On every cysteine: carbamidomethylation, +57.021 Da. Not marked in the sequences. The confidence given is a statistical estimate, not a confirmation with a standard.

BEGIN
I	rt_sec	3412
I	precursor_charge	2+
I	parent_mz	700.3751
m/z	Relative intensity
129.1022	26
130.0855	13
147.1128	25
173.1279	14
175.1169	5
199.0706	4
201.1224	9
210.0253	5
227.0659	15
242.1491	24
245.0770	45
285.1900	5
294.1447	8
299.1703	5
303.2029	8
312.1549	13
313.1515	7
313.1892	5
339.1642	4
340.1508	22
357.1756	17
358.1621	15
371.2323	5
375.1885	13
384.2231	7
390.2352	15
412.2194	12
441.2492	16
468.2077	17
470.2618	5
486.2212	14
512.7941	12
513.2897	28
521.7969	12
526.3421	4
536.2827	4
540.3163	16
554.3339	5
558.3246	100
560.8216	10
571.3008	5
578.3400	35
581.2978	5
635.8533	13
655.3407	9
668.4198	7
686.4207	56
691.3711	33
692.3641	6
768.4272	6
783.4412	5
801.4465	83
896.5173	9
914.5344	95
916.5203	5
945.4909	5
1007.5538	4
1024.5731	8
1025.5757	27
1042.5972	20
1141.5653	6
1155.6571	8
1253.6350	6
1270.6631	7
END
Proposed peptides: {"EDLQLDKPASGVK": "very high, 99%"}
Modifications: none
Formula: C60H102N16O22
Calculated monoisotopic mass: 1398.7355 Da
Matched intensity: 79%
Bonds covered: 10 of 12
Source protein: General transcription factor II-I (GTF2I, P78347)
Residues: 444-456
Organism: Homo sapiens
Precursor neutral mass: 1398.736 Da
Order taken from the database: P8-A9, G11-V12
Identified fragments: 129.1022 -> y1-H2O, 130.0855 -> y1-NH3, 147.1128 -> y1, 227.0659 -> b2-H2O, 242.1491 -> internal LQ, 245.0770 -> b2, 285.1900 -> y3-H2O, 303.2029 -> y3, 313.1515 -> internal PASG, 340.1508 -> b3-H2O, 357.1756 -> internal DLQ, 358.1621 -> b3, 384.2231 -> internal KPAS, 390.2352 -> y4, 412.2194 -> internal DKPA, 468.2077 -> b4-H2O, 470.2618 -> internal DLQL, 486.2212 -> b4, 512.7941 -> y10-H2O++, 513.2897 -> y10-NH3++, 521.7969 -> y10++, 540.3163 -> y6-H2O, 558.3246 -> y6, 578.3400 -> y11++, 581.2978 -> b5-H2O, 635.8533 -> y12++, 686.4207 -> y7, 691.3711 -> prec-H2O++, 783.4412 -> y8-H2O, 801.4465 -> y8, 896.5173 -> y9-H2O, 914.5344 -> y9, 1024.5731 -> y10-H2O, 1042.5972 -> y10, 1253.6350 -> b12

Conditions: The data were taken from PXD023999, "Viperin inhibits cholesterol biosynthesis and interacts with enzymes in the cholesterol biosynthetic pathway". The material is from Homo sapiens. The study asks how the antiviral protein viperin affects cholesterol biosynthesis and which proteins it binds. FLAG-tagged viperin or empty vector was expressed in HEK293T cells, and anti-FLAG immunoprecipitates were analysed by label-free proteomics in triplicate to define the viperin interactome. Proteins were cut into peptides with trypsin. Spectra were recorded on Orbitrap Fusion using HCD fragmentation.